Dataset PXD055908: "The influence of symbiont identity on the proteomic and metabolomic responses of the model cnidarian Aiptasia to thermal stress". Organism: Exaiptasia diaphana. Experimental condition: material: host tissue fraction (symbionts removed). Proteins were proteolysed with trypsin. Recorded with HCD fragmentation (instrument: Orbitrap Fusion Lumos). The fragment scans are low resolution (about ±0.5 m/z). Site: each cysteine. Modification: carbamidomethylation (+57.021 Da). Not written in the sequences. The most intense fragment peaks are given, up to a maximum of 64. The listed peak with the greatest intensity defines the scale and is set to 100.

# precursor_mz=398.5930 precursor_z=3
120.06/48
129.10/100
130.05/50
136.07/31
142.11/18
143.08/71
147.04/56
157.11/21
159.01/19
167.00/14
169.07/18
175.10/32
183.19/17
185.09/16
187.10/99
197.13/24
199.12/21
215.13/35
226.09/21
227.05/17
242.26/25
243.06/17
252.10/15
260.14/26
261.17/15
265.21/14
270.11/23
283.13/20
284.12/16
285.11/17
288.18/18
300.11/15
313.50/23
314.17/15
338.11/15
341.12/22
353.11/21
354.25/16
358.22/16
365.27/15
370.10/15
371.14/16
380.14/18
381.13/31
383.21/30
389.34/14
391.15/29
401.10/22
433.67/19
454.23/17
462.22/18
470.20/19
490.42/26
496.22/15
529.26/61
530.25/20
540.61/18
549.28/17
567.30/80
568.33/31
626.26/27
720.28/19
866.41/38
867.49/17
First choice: ITLGNKPPLIK - 0.99
PTMs: none
Monoisotopic mass: 1192.7543 Da
Error: +2.4 ppm
Bond coverage: 6 of 10
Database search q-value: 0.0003
Observed mass: 1192.757 Da
Assigned peaks: 147.04: y(1); 260.14: y(2); 470.20: y(4); 567.30: y(5); 866.41: y(8); 433.67: y(8)^2; 490.42: y(9)^2; 215.13: b(2); 314.17: b(6)^2; 129.10: y(1)-H2O; 187.10: a(2); 568.33: y(5) isotope; 867.49: y(8) isotope